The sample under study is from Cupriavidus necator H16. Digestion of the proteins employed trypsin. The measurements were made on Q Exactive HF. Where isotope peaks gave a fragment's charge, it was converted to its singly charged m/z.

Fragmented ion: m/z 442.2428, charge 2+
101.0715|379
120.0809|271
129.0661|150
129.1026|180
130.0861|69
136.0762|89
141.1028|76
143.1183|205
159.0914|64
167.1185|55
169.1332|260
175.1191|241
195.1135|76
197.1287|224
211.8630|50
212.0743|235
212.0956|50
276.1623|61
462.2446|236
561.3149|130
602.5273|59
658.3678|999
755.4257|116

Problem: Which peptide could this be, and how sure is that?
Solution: GAPPVWTR
Chance of being right: 0.99
Runners-up: none found

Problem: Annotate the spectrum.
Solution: 175.1191 y1; 462.2446 y3; 561.3149 y4; 658.3678 y5; 755.4257 y6; 129.0661 b2; 101.0715 a2; 167.1185 internal PP-CO; 169.1332 internal PV-CO; 195.1135 internal PP; 197.1287 internal PV; 159.0914 imm. W

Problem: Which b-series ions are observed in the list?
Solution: b2.

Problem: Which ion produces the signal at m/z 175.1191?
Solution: The ion y1 gives the peak at m/z 175.1191; it corresponds to the last residue (R), charge 1+.